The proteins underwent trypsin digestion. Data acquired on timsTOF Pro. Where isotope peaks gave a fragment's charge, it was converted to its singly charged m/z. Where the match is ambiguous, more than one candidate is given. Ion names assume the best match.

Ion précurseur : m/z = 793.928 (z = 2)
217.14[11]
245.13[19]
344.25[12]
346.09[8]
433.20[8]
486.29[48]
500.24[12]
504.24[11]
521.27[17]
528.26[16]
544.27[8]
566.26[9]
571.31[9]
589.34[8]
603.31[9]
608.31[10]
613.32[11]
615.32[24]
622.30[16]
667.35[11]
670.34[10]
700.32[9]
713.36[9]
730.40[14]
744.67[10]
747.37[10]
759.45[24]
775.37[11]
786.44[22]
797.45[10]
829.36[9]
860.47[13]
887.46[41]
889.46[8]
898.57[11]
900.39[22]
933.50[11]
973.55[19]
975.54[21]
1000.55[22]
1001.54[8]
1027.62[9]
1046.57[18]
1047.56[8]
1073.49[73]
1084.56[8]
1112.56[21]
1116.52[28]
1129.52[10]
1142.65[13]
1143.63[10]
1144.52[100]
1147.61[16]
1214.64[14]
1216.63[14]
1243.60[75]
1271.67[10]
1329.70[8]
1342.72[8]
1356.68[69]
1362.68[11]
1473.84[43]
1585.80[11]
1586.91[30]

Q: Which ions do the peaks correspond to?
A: 344.25 [y3], 898.57 [y8], 1027.62 [y9], 1142.65 [y10], 1271.67 [y11], 1342.72 [y12], 245.13 [b2], 1073.49 [b9], 1144.52 [b10], 1243.60 [b11], 622.30 [b11^2], 1356.68 [b12], 217.14 [a2]

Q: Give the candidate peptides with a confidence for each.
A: MLAEDELRDAVLLV
Confidence: 0.99